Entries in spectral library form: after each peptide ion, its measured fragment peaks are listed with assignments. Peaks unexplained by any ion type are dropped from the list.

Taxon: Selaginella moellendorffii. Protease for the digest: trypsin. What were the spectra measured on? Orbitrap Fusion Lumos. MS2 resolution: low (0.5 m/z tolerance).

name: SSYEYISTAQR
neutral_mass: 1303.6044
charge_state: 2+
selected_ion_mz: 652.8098
Product m/z|RA|Ion
303.38|0.08|y2
374.35|0.20|y3
467.27|0.15|b4
475.37|0.32|y4
562.43|1.00|y5
563.46|0.20|y5 iso1
565.89|0.21|y9²⁺
609.37|0.08|y10²⁺
612.32|0.14|b5-H2O
630.33|0.38|b5
631.47|0.18|b5 iso1
644.24|0.84|prec-H2O²⁺
675.52|0.46|y6
676.54|0.16|y6 iso1
725.49|0.17|b6-H2O
743.46|0.57|b6
744.47|0.20|b6 iso1
830.50|0.18|b7
838.69|0.48|y7
839.70|0.19|y7 iso1
931.58|0.11|b8
967.70|0.18|y8
968.79|0.10|y8 iso1
984.58|0.10|b9-H2O
END
Reliability: secure